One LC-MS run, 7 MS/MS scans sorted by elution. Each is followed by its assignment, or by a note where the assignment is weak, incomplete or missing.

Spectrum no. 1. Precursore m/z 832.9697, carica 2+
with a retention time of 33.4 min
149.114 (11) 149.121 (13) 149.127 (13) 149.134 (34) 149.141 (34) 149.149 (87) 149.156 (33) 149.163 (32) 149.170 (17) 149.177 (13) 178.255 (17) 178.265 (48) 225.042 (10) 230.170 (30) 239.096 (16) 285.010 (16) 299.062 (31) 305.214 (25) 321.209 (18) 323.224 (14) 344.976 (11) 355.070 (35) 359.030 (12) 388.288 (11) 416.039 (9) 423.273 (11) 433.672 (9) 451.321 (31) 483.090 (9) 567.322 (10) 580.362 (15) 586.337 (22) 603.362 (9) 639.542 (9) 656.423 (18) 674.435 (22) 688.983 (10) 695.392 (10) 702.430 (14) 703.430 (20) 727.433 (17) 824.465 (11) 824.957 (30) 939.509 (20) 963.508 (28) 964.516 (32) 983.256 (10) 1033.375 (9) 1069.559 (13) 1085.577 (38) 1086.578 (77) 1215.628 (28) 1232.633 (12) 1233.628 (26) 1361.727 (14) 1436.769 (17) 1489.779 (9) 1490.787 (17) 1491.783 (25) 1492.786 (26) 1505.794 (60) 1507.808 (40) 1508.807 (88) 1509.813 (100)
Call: RAVLYVPGNDEK[TMTpro] (prob. 90%)
From protein: Citramalyl-CoA lyase, mitochondrial (Clybl, Q8R4N0); Neutral mass: 1663.925 Da
Matched peaks: whole tag at 305.21, b(4)-NH3 at 423.27, y(1) at 451.32, y(2) at 580.36, b(5)-NH3 at 586.34, b(5) at 603.36, a(6) at 674.44, y(3) at 695.39, b(6) at 702.43, y(6) at 963.51, y(6) 13C at 964.52, b(10) at 1085.58

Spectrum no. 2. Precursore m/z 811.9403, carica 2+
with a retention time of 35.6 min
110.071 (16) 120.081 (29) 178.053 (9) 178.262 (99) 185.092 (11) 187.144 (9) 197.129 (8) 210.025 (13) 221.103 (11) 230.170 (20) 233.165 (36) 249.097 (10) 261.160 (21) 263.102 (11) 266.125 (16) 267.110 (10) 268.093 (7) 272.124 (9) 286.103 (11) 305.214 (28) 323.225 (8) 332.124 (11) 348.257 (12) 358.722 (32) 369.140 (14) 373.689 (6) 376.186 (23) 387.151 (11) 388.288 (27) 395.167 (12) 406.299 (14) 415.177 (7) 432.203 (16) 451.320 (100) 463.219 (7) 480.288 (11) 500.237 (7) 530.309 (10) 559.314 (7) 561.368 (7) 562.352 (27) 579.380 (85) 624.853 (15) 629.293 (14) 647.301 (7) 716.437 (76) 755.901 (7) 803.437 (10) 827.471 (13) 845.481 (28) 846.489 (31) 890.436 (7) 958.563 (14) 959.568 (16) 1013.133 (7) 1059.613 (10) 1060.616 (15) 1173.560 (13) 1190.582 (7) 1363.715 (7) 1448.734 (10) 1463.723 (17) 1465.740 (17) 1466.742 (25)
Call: LFDSTTLEHQK[TMTpro] (prob. 99%)
From protein: Eukaryotic translation initiation factor 3 subunit I (Eif3i, Q9QZD9); Neutral mass: 1621.866 Da
Matched peaks: Imm-H at 110.07, Imm-F at 120.08, a(2) at 233.17, internal EH-H2O at 249.10, b(2) at 261.16, internal FD at 263.10, internal HQ at 266.13, internal EH at 267.11, whole tag at 305.21, b(3) at 376.19, internal EHQ at 395.17, y(1) at 451.32, b(4) at 463.22, y(6)++ at 530.31, y(2)-H2O at 561.37, y(2)-NH3 at 562.35, y(2) at 579.38, b(6)-H2O at 647.30, y(3) at 716.44, y(4)-H2O at 827.47, y(4) at 845.48, y(5) at 958.56, y(5) 13C at 959.57, y(6) at 1059.61

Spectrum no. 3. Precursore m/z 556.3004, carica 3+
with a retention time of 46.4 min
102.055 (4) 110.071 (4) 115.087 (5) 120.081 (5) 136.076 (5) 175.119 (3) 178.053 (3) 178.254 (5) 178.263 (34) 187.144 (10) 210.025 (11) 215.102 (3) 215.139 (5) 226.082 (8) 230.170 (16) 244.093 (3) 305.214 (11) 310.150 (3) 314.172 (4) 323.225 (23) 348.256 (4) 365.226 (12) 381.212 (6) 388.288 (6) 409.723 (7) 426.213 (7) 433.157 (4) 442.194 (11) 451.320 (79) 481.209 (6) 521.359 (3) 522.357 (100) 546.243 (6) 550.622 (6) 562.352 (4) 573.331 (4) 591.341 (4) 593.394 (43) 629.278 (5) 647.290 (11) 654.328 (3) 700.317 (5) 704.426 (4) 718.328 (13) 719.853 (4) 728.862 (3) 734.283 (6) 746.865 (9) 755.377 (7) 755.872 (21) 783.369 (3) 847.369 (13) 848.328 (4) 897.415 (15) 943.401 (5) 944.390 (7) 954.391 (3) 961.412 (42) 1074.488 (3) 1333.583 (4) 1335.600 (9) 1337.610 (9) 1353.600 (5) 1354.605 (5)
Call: LPMGM[Oxidation]TAENLAAK[TMTpro] (prob. 45%); LPM[Oxidation]GMTAENLAAK[TMTpro] (prob. 45%); LP[Oxidation]MGMTAENLAAK[TMTpro] (prob. 5%)
Too few site-determining ions to place the modification firmly.
From protein: 3-ketoacyl-CoA thiolase, mitochondrial (Acaa2, Q8BWT1); Neutral mass: 1665.879 Da
Matched peaks (top candidate): Imm-E at 102.06, internal EN-H2O at 226.08, internal EN at 244.09, whole tag at 305.21, internal PMGM[Oxidation] at 433.16, y(1) at 451.32, y(2) at 522.36, b(5) at 546.24, parent-NH3+++ at 550.62, y(3) at 593.39, b(6)-H2O at 629.28, b(6) at 647.29, b(7)-CH4SO at 654.33, b(7)-H2O at 700.32, b(7) at 718.33, b(8)-CH4SO at 783.37, b(8) at 847.37, b(9)-CH4SO at 897.42, b(9)-H2O at 943.40, b(9)-NH3 at 944.39, b(9) at 961.41, b(10) at 1074.49

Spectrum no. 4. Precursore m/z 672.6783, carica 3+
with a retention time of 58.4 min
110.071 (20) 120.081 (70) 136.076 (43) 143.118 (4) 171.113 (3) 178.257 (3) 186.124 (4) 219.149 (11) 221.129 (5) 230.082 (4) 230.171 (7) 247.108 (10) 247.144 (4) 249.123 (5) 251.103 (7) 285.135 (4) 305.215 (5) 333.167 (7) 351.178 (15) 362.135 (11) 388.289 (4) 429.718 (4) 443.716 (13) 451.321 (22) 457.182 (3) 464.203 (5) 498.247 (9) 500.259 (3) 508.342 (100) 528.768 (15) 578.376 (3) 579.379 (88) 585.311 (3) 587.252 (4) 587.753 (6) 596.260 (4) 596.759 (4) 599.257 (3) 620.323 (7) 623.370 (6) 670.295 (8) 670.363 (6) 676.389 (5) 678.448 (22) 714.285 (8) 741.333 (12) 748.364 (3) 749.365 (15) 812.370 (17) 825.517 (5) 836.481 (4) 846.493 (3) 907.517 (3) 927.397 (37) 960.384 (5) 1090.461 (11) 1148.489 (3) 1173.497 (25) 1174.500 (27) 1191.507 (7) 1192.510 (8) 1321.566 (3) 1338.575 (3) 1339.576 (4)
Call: NVHFGDAADYTFVAGK[TMTpro] (prob. 99%)
From protein: Titin (Ttn, A2ASS6); Neutral mass: 2015.013 Da
Matched peaks: Imm-H at 110.07, Imm-F at 120.08, Imm-Y at 136.08, internal VA-CO at 143.12, internal VA at 171.11, a(2) at 186.12, internal FV-CO at 219.15, internal TF-CO at 221.13, internal FV at 247.14, internal TF at 249.12, internal HF at 285.14, whole tag at 305.22, b(3)-H2O at 333.17, b(3) at 351.18, y(1) at 451.32, internal HFGD at 457.18, b(9)++ at 464.20, b(4) at 498.25, y(2) at 508.34, y(3) at 579.38, b(11)-H2O++ at 587.25, b(11)-H2O++ 13C at 587.75, b(11)++ at 596.26, b(11)++ 13C at 596.76, b(6) at 670.30, y(4) at 678.45, b(7) at 741.33, b(8) at 812.37, y(5) at 825.52, b(9) at 927.40, b(10) at 1090.46, b(11)-H2O at 1173.50, b(11)-H2O 13C at 1174.50, b(11) at 1191.51, b(11) 13C at 1192.51, b(12) at 1338.58, b(12) 13C at 1339.58

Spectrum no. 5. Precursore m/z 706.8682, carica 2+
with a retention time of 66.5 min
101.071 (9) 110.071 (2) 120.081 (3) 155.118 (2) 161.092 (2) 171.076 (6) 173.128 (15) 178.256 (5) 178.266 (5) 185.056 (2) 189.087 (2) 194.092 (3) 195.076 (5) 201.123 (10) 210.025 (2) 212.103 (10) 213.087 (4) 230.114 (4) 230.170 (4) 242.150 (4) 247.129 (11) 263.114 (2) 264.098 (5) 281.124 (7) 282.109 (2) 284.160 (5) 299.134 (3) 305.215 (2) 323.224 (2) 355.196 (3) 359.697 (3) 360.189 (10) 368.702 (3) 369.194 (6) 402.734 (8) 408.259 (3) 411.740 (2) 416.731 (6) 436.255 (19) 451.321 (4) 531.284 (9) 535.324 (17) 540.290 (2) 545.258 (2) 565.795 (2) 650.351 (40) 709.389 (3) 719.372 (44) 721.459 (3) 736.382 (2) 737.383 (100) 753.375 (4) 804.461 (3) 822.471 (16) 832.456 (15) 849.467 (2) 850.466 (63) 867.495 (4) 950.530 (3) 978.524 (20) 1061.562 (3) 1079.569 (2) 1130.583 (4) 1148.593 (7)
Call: [TMTpro]-MVDSLQTSLD (prob. 99%)
Neutral mass: 1411.722 Da
Matched peaks: Imm-Q at 101.07, internal TS-CO at 161.09, internal TS-H2O at 171.08, internal SL-CO at 173.13, internal TS at 189.09, internal SL at 201.12, internal QT-H2O at 212.10, internal QT at 230.11, internal LQ at 242.15, y(2) at 247.13, whole tag at 305.22, a(1) at 408.26, b(1) at 436.26, b(2) at 535.32, y(5)-H2O at 545.26, b(3) at 650.35, a(4) at 709.39, b(4)-H2O at 719.37, b(4) at 737.38, a(5) at 822.47, b(5)-H2O at 832.46, b(5) at 850.47, a(6) at 950.53, b(6) at 978.52, b(7)-H2O at 1061.56, b(7) at 1079.57, b(8)-H2O at 1148.59

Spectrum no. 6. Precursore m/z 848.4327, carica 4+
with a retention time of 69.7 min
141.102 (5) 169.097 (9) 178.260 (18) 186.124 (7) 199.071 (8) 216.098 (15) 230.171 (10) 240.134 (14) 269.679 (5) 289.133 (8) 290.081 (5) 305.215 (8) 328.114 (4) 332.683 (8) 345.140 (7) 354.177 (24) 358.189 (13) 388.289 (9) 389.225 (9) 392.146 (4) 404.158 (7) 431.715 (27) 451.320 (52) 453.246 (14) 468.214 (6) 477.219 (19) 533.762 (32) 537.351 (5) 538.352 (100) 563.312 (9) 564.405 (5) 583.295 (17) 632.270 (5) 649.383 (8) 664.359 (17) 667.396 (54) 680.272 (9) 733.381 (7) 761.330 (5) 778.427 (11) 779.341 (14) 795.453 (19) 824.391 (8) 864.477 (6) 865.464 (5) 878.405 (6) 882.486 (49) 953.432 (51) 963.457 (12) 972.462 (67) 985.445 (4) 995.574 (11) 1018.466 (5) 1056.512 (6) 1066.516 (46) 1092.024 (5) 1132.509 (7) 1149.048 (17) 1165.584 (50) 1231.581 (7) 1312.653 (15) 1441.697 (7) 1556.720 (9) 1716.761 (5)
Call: GSNTC[Carbamidomethyl]ELVFEDC[Carbamidomethyl]K[TMTpro]VPAANVLSQESK[TMTpro] (prob. 90%)
From protein: Isovaleryl-CoA dehydrogenase, mitochondrial (Ivd, Q9JHI5); Neutral mass: 3389.702 Da
Matched peaks: internal PA-CO at 141.10, internal PA at 169.10, internal NT at 216.10, internal PAA at 240.13, y(2)++ at 269.68, internal C[Carbamidomethyl]E at 290.08, whole tag at 305.22, internal SQE at 345.14, internal PAAN at 354.18, y(4)-H2O++ at 389.23, internal FED at 392.15, y(1) at 451.32, internal PAANV at 453.25, y(2) at 538.35, y(3)-H2O at 649.38, y(3) at 667.40, y(4)-NH3 at 778.43, y(4) at 795.45, y(5)-H2O at 864.48, y(5)-NH3 at 865.46, y(5) at 882.49, b(14)-H2O++ at 963.46, b(14)++ at 972.46, y(6) at 995.57, b(16)++ at 1056.51, b(17)++ at 1092.02, b(18)++ at 1149.05

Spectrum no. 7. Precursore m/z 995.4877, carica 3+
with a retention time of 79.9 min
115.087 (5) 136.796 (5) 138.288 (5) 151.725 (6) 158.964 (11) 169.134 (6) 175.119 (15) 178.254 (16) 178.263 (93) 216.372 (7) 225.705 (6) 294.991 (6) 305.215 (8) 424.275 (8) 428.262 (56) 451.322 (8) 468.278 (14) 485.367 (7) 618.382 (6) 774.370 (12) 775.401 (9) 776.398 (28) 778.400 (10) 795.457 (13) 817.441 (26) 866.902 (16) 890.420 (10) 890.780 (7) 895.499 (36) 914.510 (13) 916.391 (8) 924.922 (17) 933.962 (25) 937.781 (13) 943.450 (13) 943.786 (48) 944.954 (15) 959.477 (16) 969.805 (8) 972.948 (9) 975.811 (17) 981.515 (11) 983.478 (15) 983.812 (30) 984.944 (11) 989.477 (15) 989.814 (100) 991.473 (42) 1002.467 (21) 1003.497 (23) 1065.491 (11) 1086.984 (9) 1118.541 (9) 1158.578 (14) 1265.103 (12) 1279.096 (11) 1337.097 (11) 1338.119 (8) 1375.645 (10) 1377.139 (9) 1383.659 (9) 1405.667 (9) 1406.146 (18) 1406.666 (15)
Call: [TMTpro]-YIVDADDRSGEYSC[Carbamidomethyl]IFLPEPVGR and a sodium ion in place of a proton (+21.982 Da), position not fixed by the fragments (prob. 40%)
Neutral mass: 2983.441 Da
Matched peaks: y(1) at 175.12, whole tag at 305.22, y(4) at 428.26, b(1) at 468.28, b(11)++ at 774.37, b(4) at 817.44, y(8) at 914.51, y(16)++ at 933.96, parent-H2O+++ at 989.48, parent-NH3+++ at 989.81, y(17)++ at 991.47, b(6) at 1003.50, b(19)++ at 1279.10, b(22)++ at 1405.67

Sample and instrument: Sample organism: Mus musculus. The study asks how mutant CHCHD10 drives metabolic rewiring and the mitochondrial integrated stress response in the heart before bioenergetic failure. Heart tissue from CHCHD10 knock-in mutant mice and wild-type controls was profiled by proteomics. Sample details: material: heart. Protease for the digest: trypsin. Fragmentation by HCD; spectra measured on Orbitrap Fusion Lumos.